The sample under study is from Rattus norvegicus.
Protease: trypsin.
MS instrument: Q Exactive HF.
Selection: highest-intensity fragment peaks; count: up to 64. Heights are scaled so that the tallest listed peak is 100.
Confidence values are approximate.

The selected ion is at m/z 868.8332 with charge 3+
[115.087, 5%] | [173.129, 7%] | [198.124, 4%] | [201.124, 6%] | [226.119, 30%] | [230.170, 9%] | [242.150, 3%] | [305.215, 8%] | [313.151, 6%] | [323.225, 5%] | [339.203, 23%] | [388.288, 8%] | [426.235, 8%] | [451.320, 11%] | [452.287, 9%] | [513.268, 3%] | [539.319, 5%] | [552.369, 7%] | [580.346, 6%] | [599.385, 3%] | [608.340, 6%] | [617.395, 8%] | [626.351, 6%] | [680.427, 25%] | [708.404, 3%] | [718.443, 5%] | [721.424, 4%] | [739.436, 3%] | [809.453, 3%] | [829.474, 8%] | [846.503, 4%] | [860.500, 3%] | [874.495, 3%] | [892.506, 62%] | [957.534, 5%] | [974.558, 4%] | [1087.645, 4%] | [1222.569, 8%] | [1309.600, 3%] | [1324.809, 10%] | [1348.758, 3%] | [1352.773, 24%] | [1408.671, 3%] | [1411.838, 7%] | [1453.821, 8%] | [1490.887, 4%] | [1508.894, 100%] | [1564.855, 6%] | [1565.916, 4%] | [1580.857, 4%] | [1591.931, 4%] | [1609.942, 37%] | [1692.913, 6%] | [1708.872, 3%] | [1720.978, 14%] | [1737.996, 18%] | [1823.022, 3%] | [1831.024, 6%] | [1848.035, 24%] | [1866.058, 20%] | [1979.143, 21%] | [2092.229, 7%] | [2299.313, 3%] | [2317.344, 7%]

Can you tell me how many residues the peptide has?
19 amino acid residues.

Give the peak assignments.
451.320 -> y1 +K[TMTpro], 552.369 -> y2 +T, 680.427 -> y4 +GA, 892.506 -> y6 +PD, 1324.809 -> y7 +K[TMTpro], 1411.838 -> y8 +S, 1508.894 -> y9 +P, 1609.942 -> y10 +T, 1737.996 -> y11 +Q, 1866.058 -> y12 +Q, 1979.143 -> y13 +L, 2092.229 -> y14 +L, 2317.344 -> y16 +PQ, 201.124 -> b2 +SL, 513.268 -> b5 +SPQ, 626.351 -> b6 +L, 739.436 -> b7 +L, 874.495 -> y6-18, 1490.887 -> y9-18, 1591.931 -> y10-18, 1720.978 -> y11-17, 860.500 -> y11-18^2, 1848.035 -> y12-18, 2299.313 -> y16-18, 608.340 -> b6-18, 721.424 -> b7-18, 173.129 -> a2, 198.124 -> PQ-28 internal, 226.119 -> PQ internal, 242.150 -> QL internal, 313.151 -> SPQ internal, 339.203 -> PQL internal, 426.235 -> LSPQ internal, 452.287 -> PQLL internal, 580.346 -> PQLLQ internal, 599.385 -> PSK[TMTpro]-18 internal, 617.395 -> PSK[TMTpro] internal, 708.404 -> PQLLQQ internal, 718.443 -> TPSK[TMTpro] internal, 829.474 -> PSK[TMTpro]PD internal, 305.215 -> intact tag

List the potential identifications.
SLSPQLLQQTPSK[TMTpro]PDGATK[TMTpro]
Probability correct: 99%

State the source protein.
SH3 and multiple ankyrin repeat domains protein 2 (Shank2, Q9QX74), residues 65 to 83.

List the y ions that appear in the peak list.
y1, y2, y4, y6, y7, y8, y9, y10, y11, y12, y13, y14 and y16.